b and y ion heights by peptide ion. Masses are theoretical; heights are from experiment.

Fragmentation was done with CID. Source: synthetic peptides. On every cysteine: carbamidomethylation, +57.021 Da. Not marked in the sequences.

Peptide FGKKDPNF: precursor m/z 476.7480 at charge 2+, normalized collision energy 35
166.086 15 y1
205.097 5 b2
231.147 2 b4++
280.129 5 y2
288.661 3 b5++
333.192 5 b3
337.187 1 b6++
374.703 14 y6++
377.182 100 y3
394.208 36 b7++
403.214 68 y7++
461.287 9 b4
492.209 2 y4
576.314 86 b5
620.304 10 y5
673.367 4 b6
748.399 3 y6
787.410 8 b7
805.420 7 y7

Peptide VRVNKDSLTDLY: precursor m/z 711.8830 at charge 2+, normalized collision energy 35
256.177 6 b2
295.165 5 y2
355.245 4 b3
356.709 2 b6++
400.225 2 b7++
410.192 1 y3
456.767 4 b8++
469.288 14 b4
507.291 14 b9++
511.240 3 y4
564.804 100 b10++
597.383 15 b5
621.346 90 b11++
624.324 2 y5
799.442 6 b7
826.383 3 y7
912.526 20 b8
954.478 2 y8
1013.574 7 b9
1128.601 11 b10
1167.589 3 y10
1241.685 1 b11

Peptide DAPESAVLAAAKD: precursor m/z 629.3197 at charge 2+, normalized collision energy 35
187.071 24 b2
262.140 33 y2
284.124 4 b3
294.671 4 y6++
333.177 35 y3
344.205 12 y7++
404.214 45 y4
413.167 2 b4
423.240 2 y9++
475.251 45 y5
487.761 45 y10++
500.199 16 b5
536.288 10 y11++
562.801 100 b12++
571.236 41 b6
588.335 33 y6
670.304 27 b7
758.441 4 y8
783.388 41 b8
845.473 4 y9
854.425 41 b9
925.463 53 b10
974.515 6 y10
996.500 98 b11
1124.595 2 b12